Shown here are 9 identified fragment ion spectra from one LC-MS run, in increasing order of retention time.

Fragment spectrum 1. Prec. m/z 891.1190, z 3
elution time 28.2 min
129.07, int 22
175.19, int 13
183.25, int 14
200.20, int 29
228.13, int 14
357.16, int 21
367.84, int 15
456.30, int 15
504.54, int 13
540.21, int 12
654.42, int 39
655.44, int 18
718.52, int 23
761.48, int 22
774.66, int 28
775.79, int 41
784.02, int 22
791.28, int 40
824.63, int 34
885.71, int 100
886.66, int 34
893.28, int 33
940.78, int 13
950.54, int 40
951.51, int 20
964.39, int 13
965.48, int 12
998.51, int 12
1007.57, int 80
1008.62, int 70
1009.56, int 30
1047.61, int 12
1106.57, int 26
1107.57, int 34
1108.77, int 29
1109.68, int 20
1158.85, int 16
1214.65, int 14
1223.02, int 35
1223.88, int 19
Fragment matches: 129.07: y1-18; 200.20: a2; 228.13: b2; 357.16: b3; 456.30: b4; 504.54: y9^2+; 540.21: y4-17 or b5-17; 654.42: y5; 655.44: y5 isotope; 774.66: b14-18^2+ or b22-18^3+; 950.54: y8; 951.51: y8 isotope; 1007.57: y9; 1106.57: y10; 1223.02: y22^2+
Candidate: QVEVTVHKGDQCQLVGPAQPSHWK (90%)
Modified residues: none | Molecular formula: C117H183N35O35S | Cleavages seen: 7 of 23 | Protein: Plectin (Plec, Q9QXS1) | Residues whose order the peaks leave open: Q1-V2, T5-L14, P17-Q19, P20-K24

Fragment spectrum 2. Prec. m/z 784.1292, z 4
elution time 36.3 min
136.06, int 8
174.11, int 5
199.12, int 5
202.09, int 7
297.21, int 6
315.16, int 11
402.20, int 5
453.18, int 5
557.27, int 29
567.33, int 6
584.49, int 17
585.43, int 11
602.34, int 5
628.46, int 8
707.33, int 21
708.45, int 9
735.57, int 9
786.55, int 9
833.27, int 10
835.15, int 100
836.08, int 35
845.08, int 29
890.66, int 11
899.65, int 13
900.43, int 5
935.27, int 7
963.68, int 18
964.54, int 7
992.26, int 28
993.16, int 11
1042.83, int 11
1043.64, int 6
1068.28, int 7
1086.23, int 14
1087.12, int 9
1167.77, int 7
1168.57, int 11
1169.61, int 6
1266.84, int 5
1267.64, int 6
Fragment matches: 136.06: imm. Y; 174.11: a2; 202.09: b2; 297.21: b3-18; 315.16: b3; 402.20: b4; 557.27: y17^3+; 602.34: b6; 628.46: y13^2+; 707.33: y7; 708.45: y7 isotope; 786.55: y16^2+; 835.15: y17^2+; 845.08: y26^3+; 890.66: y18-18^2+; 899.65: y18^2+; 935.27: y19^2+; 963.68: y20^2+; 992.26: y21^2+; 1042.83: y22^2+; 1086.23: y23^2+; 1167.77: y24^2+; 1168.57: y12; 1169.61: y12 isotope; 1266.84: y26^2+
Candidate: NSLSSLPTYSTGGAEPTTNSPGGHLPSHGPGR (99%)
Modified residues: none | Molecular formula: C132H205N41O48 | Cleavages seen: 16 of 31 | Protein: Leucine zipper putative tumor suppressor 2 (Lzts2, Q91YU6) | Residues whose order the peaks leave open: N1-S2, S5-L6, P7-T8, T17-N19, P21-L25, P26-R32

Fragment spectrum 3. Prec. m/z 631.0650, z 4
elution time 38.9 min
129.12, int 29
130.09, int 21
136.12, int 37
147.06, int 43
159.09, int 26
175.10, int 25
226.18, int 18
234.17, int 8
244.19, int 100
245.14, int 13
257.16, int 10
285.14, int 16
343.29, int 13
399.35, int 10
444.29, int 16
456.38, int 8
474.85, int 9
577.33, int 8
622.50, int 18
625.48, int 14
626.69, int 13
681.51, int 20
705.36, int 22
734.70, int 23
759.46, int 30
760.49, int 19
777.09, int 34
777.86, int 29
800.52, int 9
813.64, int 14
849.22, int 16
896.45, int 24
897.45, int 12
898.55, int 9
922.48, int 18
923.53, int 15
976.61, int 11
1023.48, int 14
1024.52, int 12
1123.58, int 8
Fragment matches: 129.12: y1-18; 136.12: imm. Y; 147.06: y1 or a2; 159.09: imm. W; 175.10: b2; 226.18: y2-18; 244.19: y2; 285.14: b3-18; 343.29: y3; 444.29: y4; 759.46: y6; 760.49: y6 isotope; 777.09: y20-18^3+; 800.52: b15^2+; 813.64: y13^2+; 849.22: y14^2+; 896.45: b9; 897.45: b9 isotope; 922.48: y7; 1023.48: y8
Candidate: SSQQASHVAPKETFTYEWTVPK (99%)
Modified residues: none | Molecular formula: C114H169N29O36 | Cleavages seen: 9 of 21 | Protein: Ceruloplasmin (Cp, G3X8Q5) | Residues whose order the peaks leave open: Q3-V8, P10-F14, E17-W18, P21-K22

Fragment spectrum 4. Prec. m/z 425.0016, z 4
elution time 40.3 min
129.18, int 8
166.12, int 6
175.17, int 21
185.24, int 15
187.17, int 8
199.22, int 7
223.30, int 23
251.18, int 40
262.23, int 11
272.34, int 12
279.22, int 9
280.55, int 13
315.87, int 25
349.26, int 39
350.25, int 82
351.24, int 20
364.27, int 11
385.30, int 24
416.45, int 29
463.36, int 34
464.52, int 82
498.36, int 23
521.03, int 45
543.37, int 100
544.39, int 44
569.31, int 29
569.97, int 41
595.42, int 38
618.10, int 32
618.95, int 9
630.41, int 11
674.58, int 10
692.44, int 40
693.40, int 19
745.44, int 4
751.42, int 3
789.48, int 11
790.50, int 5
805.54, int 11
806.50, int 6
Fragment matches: 175.17: y1; 185.24: a2; 262.23: y2; 272.34: y5^2+ or y7^3+; 349.26: y3; 350.25: b3; 351.24: b3 isotope; 463.36: b4; 464.52: y8^2+; 521.03: y9^2+; 543.37: y5; 544.39: y5 isotope; 618.10: y11^2+; 674.58: y12^2+
Candidate: VIHLPPLIRDPPSSR (99%)
Modified residues: none | Molecular formula: C77H129N23O20 | Cleavages seen: 8 of 14 | Protein: Immunoglobulin-like domain-containing receptor 1 (Ildr1, Q8CBR1) | Residues whose order the peaks leave open: V1-H3, I8-D10

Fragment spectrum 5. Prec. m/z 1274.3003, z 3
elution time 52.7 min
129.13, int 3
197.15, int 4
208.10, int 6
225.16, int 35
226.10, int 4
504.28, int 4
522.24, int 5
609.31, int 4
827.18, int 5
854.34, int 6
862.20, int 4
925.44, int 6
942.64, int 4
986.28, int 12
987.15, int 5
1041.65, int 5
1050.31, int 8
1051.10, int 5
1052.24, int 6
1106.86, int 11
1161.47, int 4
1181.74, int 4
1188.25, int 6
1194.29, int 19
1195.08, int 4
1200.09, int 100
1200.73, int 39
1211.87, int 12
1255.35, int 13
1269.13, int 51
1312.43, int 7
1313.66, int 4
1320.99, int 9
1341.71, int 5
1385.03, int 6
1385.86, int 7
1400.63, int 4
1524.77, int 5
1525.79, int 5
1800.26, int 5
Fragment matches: 197.15: a2; 225.16: b2; 504.28: b5-18; 522.24: b5; 609.31: b6; 827.18: y15^2+; 854.34: y8; 862.20: b16^2+; 925.44: b9; 942.64: y18^2+; 986.28: y19^2+; 1050.31: y20^2+; 1106.86: y21^2+; 1200.09: y34^3+; 1211.87: y23^2+; 1255.35: y24^2+; 1320.99: y25^2+; 1385.03: y26^2+; 1524.77: y14; 1525.79: y14 isotope
Candidate: SHPSLSTTNQQMSPIIQSGSSKPSPIYISSYSSPAR (90%)
Modified residues: none | Molecular formula: C164H262N46O57S | Cleavages seen: 15 of 35 | Residues whose order the peaks leave open: S1-H2, P3-L5, T7-N9, P14-I15, G19-S21, P23-I28, S29-R36

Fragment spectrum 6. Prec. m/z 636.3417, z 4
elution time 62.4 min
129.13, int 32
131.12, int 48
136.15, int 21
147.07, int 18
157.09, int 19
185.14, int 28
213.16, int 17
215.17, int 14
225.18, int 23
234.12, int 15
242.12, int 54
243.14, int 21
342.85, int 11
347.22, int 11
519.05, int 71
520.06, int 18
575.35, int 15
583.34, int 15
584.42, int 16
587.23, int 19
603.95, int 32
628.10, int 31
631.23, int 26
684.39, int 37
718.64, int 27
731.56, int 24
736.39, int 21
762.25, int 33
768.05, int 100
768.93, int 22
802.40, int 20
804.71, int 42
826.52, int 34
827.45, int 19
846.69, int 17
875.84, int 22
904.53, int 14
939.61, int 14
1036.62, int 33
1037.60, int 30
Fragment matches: 129.13: y1-18; 147.07: y1; 225.18: b2-17; 234.12: y2; 242.12: b2; 347.22: y3; 519.05: y9^2+; 583.34: y5; 768.05: y20^3+; 802.40: b14^2+; 826.52: y7; 827.45: y7 isotope; 939.61: y8; 1036.62: y9
Candidate: LQFGTSHVFKFVDPIQDHVLSK (90%)
Modified residues: none | Molecular formula: C119H180N30O32 | Cleavages seen: 8 of 21 | Protein: Afadin (Afdn, Q9QZQ1) | Residues whose order the peaks leave open: L1-Q2, F3-D13, Q16-D17, H18-V19

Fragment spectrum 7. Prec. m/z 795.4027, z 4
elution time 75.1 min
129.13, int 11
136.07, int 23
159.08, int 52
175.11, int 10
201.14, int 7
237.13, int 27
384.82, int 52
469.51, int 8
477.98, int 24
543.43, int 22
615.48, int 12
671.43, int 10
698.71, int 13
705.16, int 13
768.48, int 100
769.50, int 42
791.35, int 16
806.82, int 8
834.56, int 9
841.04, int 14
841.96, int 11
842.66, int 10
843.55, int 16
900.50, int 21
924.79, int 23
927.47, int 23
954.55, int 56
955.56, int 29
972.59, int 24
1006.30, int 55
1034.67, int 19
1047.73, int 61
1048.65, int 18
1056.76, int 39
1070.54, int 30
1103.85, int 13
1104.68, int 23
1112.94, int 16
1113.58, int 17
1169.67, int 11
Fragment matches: 136.07: imm. Y; 159.08: imm. W; 175.11: y1; 384.82: y7^2+; 469.51: y4-17; 477.98: y8^2+; 543.43: y5; 671.43: y6; 768.48: y7; 769.50: y7 isotope; 841.04: b14^2+; 954.55: y8; 955.56: y8 isotope; 1006.30: b17^2+; 1047.73: b18-18^2+; 1056.76: b18^2+; 1112.94: b19^2+
Candidate: LEHGFYSNAPQHIWSENTIWPQGVLVR (90%)
Modified residues: none | Molecular formula: C147H212N40O40 | Cleavages seen: 8 of 26 | Protein: Transmembrane protein 39A (Tmem39a, Q9CYC3) | Residues whose order the peaks leave open: L1-W14, S15-N17, G23-V26

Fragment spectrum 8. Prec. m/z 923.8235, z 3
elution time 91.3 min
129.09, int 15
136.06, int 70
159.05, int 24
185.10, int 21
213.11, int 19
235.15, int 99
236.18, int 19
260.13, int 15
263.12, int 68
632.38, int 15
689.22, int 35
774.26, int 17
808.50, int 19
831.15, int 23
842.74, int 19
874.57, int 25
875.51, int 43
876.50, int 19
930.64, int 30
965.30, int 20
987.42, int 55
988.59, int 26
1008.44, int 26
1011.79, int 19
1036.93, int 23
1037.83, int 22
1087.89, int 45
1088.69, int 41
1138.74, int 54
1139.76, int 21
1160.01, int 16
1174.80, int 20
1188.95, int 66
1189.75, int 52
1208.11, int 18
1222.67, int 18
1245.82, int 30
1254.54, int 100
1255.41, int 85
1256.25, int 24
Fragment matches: 129.09: y1-18; 136.06: imm. Y; 235.15: a2; 260.13: y2; 263.12: b2; 632.38: y6; 842.74: b15^2+; 874.57: y8; 987.42: y9; 988.59: y9 isotope; 1036.93: y19^2+; 1087.89: y20^2+; 1188.95: y22^2+; 1254.54: y23^2+
Candidate: YVMTTTTLERTEGLSVLNQAMAVIK (90%)
Modified residues: none | Molecular formula: C120H205N31O39S2 | Cleavages seen: 9 of 24 | Protein: Eukaryotic translation initiation factor 2 subunit 1 (Eif2s1, Q6ZWX6) | Residues whose order the peaks leave open: Y1-V2, T7-S15, N18-Q19, A20-V23, I24-K25

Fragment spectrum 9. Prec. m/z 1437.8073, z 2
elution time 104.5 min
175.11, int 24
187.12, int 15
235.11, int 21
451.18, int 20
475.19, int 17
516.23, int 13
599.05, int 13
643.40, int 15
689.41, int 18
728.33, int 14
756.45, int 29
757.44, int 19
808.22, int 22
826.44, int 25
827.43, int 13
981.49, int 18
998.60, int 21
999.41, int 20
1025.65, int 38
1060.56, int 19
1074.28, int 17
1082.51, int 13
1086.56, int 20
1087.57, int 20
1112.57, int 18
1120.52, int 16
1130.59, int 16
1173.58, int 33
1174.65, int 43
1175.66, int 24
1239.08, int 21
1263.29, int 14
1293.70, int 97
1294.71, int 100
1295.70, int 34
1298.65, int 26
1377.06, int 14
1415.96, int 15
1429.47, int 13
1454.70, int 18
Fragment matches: 175.11: y1; 826.44: b8; 981.49: y10-17; 998.60: y10; 1060.56: b10; 1082.51: y11-17; 1173.58: b11; 1293.70: y13
Candidate: GIIDLSQVPHLPVLVPPTPGTPATAIDR (90%)
Modified residues: none | Molecular formula: C131H216N34O38 | Cleavages seen: 6 of 27 | Protein: Nuclear receptor corepressor 2 (Ncor2, Q9WU42) | Residues whose order the peaks leave open: G1-V8, P9-H10, P12-V15, P16-T18, P19-D27

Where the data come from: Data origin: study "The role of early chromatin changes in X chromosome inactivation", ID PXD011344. Species sampled: Mus musculus. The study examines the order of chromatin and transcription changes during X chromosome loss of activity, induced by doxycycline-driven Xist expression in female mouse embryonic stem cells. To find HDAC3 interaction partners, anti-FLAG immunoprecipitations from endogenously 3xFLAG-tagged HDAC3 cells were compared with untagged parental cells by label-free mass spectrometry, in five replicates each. Recorded for this sample: strain: TX1072 female embryonic stem cell line or derived clone; material: embryonic stem cell nuclear extract; extract: anti-FLAG immunoprecipitation, on-bead digest. The protein sample was treated with trypsin for digestion. Fragment spectra were generated by HCD and measured on Orbitrap Fusion. The fragment scans are low resolution (about ±0.5 m/z).